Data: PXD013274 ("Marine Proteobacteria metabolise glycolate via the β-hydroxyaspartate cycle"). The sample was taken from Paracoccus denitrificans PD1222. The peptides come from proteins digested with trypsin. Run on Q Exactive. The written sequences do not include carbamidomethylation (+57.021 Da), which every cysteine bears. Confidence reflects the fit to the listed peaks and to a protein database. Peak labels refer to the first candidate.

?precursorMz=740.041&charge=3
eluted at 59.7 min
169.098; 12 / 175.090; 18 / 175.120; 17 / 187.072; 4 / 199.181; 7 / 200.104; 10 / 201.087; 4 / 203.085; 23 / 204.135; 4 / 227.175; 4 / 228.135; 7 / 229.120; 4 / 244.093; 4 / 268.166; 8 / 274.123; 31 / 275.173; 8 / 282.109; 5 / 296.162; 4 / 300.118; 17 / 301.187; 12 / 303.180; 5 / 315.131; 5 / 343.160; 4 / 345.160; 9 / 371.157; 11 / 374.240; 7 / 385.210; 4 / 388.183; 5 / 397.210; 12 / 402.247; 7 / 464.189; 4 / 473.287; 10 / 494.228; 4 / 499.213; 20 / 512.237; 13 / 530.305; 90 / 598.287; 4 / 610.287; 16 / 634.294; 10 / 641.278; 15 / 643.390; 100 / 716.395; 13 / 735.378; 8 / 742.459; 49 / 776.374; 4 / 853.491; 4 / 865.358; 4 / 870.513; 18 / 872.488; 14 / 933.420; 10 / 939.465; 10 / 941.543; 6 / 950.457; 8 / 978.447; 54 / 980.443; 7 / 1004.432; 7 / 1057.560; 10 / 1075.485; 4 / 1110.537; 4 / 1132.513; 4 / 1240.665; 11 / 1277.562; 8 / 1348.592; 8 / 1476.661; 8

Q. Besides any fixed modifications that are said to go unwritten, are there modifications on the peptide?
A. No, there is none to report.

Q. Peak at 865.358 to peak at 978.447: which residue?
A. Difference 113.089, in line with leucine or isoleucine (L/I) (residue mass 113.084).

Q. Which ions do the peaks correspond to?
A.
175.120,y1
303.180,y2
402.247,y3
473.287,y4
530.305,y5
643.390,y6
742.459,y7
870.513,y8
1240.665,y12
203.085,b2
274.123,b3
345.160,b4
865.358,b9
978.447,b10
1277.562,b13
1348.592,b14
1476.661,b15
853.491,y8-NH3
175.090,a2
950.457,a10
169.098,internal-AP
187.072,internal-DA
200.104,internal-AQ
228.135,internal-QV
268.166,internal-GLP
282.109,internal-PSD-H2O
300.118,internal-PSD
315.131,internal-DAQ
371.157,internal-PSDA
464.189,internal-PNHD
499.213,internal-PSDAQ
598.287,internal-PSDAQV
634.294,internal-PNHDGL

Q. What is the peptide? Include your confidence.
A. AMAAPNHDGLPSDAQVIGAVQR
Reliability: very strong, 99%

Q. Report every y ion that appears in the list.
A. y1, y2, y3, y4, y5, y6, y7, y8 and y12.

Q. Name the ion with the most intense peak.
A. Ion: y6. m/z: 643.390. Corresponds to the last 6 residues (IGAVQR), charge 1+.

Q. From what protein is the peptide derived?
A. 3D-(3,5/4)-trihydroxycyclohexane-1,2-dione hydrolase (Pden_1675, A1B2M8), residues 378 to 399.

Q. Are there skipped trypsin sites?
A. None present.